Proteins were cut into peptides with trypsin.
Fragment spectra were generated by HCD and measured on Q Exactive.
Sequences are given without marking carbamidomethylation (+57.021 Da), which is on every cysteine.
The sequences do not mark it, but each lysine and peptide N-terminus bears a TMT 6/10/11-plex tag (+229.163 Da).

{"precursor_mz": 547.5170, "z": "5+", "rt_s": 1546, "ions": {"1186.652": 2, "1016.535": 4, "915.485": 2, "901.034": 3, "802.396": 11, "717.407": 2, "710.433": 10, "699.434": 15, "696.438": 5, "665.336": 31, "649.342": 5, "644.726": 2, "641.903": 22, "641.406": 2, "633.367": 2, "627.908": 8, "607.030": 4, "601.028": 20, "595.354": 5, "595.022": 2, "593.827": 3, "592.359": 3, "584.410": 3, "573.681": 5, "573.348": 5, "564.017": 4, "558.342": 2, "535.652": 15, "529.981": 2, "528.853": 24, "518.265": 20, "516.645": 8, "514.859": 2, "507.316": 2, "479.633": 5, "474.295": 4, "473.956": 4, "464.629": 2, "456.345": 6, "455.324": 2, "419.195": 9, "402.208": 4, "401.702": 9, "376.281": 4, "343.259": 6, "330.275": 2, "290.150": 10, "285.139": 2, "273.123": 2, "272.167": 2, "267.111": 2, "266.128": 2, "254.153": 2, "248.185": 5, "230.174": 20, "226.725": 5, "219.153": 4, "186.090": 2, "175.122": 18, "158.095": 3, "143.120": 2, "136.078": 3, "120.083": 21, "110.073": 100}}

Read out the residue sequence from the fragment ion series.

A precursor at m/z 547.5170 with charge 5+ means a neutral mass of 2732.549 Da.

Take water plus a proton (19.018) as the start and read the y series from the C-terminus:
y1 175.122: +156.104 = R
y2 290.150: +115.028 = D
y3 419.195: +129.045 = E
y4 518.265: +99.070 = V
y5 665.336: +147.071 = F
y6 802.396: +137.060 = H
y7 915.485: +113.089 = L/I
y8 1016.535: +101.050 = T
From the last y ion to the intact peptide (MH+): 1717.02 = a gap, left open

The b-ion series, read from the N-terminus, with a start of 1.007 (one proton):
b1 343.259: +342.252 = L/I with the terminal +229.16
b2 456.345: +113.086 = L/I
b3 584.410: +128.065 = Q
b4 699.434: +115.024 = D

Joining the ladders at b 699.434 and y 1016.535: 1018.59 = a gap, left open

Putting the steps together: LLQD<1018.59>TLHFVEDR. This is not a full sequence. Mass does not tell L from I, so L stands for either.

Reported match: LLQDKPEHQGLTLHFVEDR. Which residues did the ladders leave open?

1018.59 Da is K[+229.1629]PEHQGL, whose residues add up to 1018.576.
The whole peptide comes to 2732.502 Da, against 2732.549 measured.

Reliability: very strong, 99%
Peak annotations: imm(H) (110.073) | imm(F) (120.083) | y1-NH3 (158.095) | y1 (175.122) | int QG (186.090) | whole tag (230.174) | int GLT-H2O (254.153) | int HQ (266.128) | int EH (267.111) | int GLT (272.167) | y2-NH3 (273.123) | int HF (285.139) | y2 (290.150) | b1 (343.259) | y6²⁺ (401.702) | y6²⁺ iso1 (402.208) | y3 (419.195) | int KP (455.324) | b2 (456.345) | b8³⁺ (473.956) | b8³⁺ iso1 (474.295) | b9³⁺ (516.645) | y4 (518.265) | b5²⁺ (528.853) | b10³⁺ (535.652) | b11³⁺ (573.348) | b11³⁺ iso1 (573.681) | b3 (584.410) | y10²⁺ (593.827) | b12³⁺ (607.030) | b7²⁺ (641.903) | b13³⁺ (644.726) | y11-NH3²⁺ (649.342) | y5 (665.336) | b4 (699.434) | b8²⁺ (710.433) | y6 (802.396) | b12-H2O²⁺ (901.034) | y7 (915.485) | y8 (1016.535)